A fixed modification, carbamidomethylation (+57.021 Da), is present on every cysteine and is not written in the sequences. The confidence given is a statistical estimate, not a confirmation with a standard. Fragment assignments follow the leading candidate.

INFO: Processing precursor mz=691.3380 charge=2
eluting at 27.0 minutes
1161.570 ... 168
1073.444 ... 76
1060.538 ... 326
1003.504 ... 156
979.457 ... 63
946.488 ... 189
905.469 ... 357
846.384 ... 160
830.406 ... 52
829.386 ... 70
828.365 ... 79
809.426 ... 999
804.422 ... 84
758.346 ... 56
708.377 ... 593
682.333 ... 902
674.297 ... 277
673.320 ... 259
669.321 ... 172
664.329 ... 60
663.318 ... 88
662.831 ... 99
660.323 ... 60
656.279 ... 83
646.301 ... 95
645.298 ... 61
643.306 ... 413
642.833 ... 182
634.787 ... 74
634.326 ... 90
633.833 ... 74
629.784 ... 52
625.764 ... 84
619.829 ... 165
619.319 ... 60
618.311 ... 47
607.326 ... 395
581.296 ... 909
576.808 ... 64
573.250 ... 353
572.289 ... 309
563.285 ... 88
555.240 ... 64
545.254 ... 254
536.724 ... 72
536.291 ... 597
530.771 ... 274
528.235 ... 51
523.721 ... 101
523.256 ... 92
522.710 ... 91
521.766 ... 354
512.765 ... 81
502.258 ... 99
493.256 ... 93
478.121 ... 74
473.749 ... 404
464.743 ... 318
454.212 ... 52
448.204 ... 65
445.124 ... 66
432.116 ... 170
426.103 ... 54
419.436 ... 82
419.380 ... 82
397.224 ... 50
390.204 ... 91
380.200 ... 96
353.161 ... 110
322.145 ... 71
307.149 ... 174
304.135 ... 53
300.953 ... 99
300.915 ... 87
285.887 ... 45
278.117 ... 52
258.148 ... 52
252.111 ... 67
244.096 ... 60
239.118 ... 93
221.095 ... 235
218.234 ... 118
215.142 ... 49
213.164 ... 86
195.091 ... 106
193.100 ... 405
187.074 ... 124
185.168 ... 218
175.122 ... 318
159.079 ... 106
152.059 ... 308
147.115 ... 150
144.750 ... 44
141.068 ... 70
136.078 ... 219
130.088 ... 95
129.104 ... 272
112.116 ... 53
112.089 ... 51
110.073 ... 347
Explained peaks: 809.426 -> y(7) | 581.296 -> y(11)^2+ | 682.333 -> precursor-H2O^2+ | 536.291 -> y(4) | 708.377 -> y(6) | 193.100 -> a(2) | 473.749 -> y(8)^2+ | 607.326 -> y(5) | 521.766 -> y(10)-H2O^2+ | 573.250 -> b(6) | 110.073 -> imm(H) | 1060.538 -> y(10) | 175.122 -> y(1) | 464.743 -> y(8)-H2O^2+ | 572.289 -> y(11)-H2O^2+ | 674.297 -> b(7) | 530.771 -> y(10)^2+ | 545.254 -> a(6) | 221.095 -> b(2) | 136.078 -> imm(Y) | 946.488 -> y(8) | 1161.570 -> y(11) | 846.384 -> b(9) | 1003.504 -> y(9) | 353.161 -> internal-TGGH | 195.091 -> internal-GH | 159.079 -> internal-TG | 662.831 -> y(12)^2+ | 502.258 -> y(9)^2+ | 646.301 -> a(7) | 239.118 -> internal-HT | 493.256 -> y(9)-H2O^2+ | 828.365 -> b(9)-H2O | 322.145 -> b(3) | 141.068 -> internal-TG-H2O | 252.111 -> internal-GGH | 555.240 -> b(6)-H2O | 304.135 -> b(3)-H2O | 112.089 -> imm(R-NH3)
First choice: GYTGGHTTAPTYR
P(correct): 0.99
Next best: none close
Formula: C60H88N18O20
Matched intensity: 63%
Backbone bonds with an ion: 10 of 12
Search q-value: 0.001
Order taken from the database: P10-Y12

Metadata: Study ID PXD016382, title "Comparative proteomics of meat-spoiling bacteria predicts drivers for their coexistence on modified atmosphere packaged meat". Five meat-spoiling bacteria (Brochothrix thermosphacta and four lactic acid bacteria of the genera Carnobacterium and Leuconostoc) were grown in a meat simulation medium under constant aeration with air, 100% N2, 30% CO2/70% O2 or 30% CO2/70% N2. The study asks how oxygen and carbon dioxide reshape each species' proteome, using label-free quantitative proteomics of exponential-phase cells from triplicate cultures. Recorded for this sample: material: bacterial cells; medium: meat simulation medium; time: exponential growth phase. The digestion used trypsin. For these measurements the instrument was Q Exactive HF-X and fragmentation was done by HCD.